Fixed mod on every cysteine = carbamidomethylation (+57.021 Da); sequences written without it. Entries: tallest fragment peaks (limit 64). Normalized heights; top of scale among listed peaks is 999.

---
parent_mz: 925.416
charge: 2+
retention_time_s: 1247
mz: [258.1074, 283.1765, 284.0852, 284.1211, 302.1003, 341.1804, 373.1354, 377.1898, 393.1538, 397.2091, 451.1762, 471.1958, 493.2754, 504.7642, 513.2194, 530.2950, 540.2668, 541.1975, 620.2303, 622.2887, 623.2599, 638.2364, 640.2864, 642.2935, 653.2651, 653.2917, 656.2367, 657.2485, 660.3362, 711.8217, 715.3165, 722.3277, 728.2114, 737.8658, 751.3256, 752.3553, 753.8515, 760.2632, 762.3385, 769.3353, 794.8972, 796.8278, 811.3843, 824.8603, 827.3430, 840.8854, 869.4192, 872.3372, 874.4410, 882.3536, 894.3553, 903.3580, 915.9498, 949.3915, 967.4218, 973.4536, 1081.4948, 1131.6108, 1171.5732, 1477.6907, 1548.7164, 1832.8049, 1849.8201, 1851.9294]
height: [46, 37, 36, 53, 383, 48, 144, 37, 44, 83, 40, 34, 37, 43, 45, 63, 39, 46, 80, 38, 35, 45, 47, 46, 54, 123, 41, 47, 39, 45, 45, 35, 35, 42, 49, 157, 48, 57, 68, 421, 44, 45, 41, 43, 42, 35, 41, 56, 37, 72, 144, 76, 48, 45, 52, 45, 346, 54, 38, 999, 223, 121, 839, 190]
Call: DGEAPADLPTMVDSFER
Confidence: good
Chemical formula: C78H120N20O30S
Intensity explained: 61%
Bonds covered: 6 of 16
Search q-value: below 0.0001
Organism: Akkermansia muciniphila
Neutral mass: 1848.817 Da
Residues whose order the peaks leave open: D1-E3, P5-L8, P9-T10, D13-R17
Assignments:
m/z 258.1074: internal GEA
m/z 284.0852: b3-H2O
m/z 284.1211: internal PAD
m/z 302.1003: b3
m/z 373.1354: b4
m/z 397.2091: internal PADL
m/z 638.2364: b7-H2O
m/z 653.2917: y5
m/z 751.3256: b8-H2O
m/z 752.3553: y6
m/z 769.3353: b8
m/z 967.4218: b10
m/z 1081.4948: y9
m/z 1477.6907: y13
m/z 1548.7164: y14
m/z 1849.8201: p

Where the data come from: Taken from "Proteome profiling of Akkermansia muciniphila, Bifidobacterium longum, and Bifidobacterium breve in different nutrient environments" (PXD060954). Derived from Akkermansia muciniphila ATCC BAA-835. Sample conditions: strain: ATCC BAA-835; treatment: monoculture; medium: BHI base medium; material: cell pellet; time: 24 h. For digestion, trypsin was used. Measured on timsTOF Pro.